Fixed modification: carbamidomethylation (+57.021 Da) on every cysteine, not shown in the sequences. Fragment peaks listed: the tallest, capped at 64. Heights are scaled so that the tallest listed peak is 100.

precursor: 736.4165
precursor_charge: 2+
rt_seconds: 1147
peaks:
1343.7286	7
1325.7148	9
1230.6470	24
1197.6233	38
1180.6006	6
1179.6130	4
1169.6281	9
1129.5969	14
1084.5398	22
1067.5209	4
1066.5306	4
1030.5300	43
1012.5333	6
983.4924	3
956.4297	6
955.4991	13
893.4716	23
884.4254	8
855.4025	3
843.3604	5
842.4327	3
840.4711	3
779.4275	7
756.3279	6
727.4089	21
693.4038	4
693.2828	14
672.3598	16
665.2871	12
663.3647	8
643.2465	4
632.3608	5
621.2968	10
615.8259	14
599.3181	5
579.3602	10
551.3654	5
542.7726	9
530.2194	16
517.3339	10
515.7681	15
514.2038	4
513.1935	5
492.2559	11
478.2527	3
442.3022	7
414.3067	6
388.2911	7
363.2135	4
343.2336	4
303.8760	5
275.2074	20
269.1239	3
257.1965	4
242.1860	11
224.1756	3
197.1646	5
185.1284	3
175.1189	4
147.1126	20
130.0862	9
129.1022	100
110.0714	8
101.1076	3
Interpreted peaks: 101.1076 -> a1, 110.0714 -> immonium H, 129.1022 -> y1-H2O, 130.0862 -> y1-NH3, 147.1126 -> y1, 224.1756 -> b2-H2O, 242.1860 -> b2, 257.1965 -> y2-H2O, 275.2074 -> y2, 343.2336 -> b3, 388.2911 -> y3, 414.3067 -> a4, 442.3022 -> b4, 478.2527 -> b8++, 514.2038 -> int. HNFD, 515.7681 -> y8++, 517.3339 -> y4, 542.7726 -> b9++, 551.3654 -> a5, 579.3602 -> b5, 599.3181 -> b10++, 615.8259 -> y10++, 632.3608 -> y5, 663.3647 -> b11++, 693.4038 -> b6, 727.4089 -> precursor-H2O++, 779.4275 -> y6, 840.4711 -> b7, 893.4716 -> y7, 955.4991 -> b8, 1030.5300 -> y8, 1066.5306 -> b9-H2O, 1067.5209 -> b9-NH3, 1084.5398 -> b9, 1129.5969 -> y9, 1169.6281 -> a10, 1179.6130 -> b10-H2O, 1180.6006 -> b10-NH3, 1197.6233 -> b10, 1230.6470 -> y10, 1325.7148 -> b11, 1343.7286 -> y11
Best candidate: KLTVHNFDELKK
Posterior probability: 0.99
Next best: nothing close
Share of listed intensity explained: 78% | Cleavages seen: 11 of 11 | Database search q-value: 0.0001 | Protein's organism: Homo sapiens | Measured neutral mass: 1470.818 Da

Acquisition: Species: Homo sapiens. Conditions of this sample: material: right atrium biopsy; clinical group: mitral valve regurgitation; fraction: 5. The digest was prepared with trypsin. For these measurements the instrument was Q Exactive and fragmentation was done by HCD.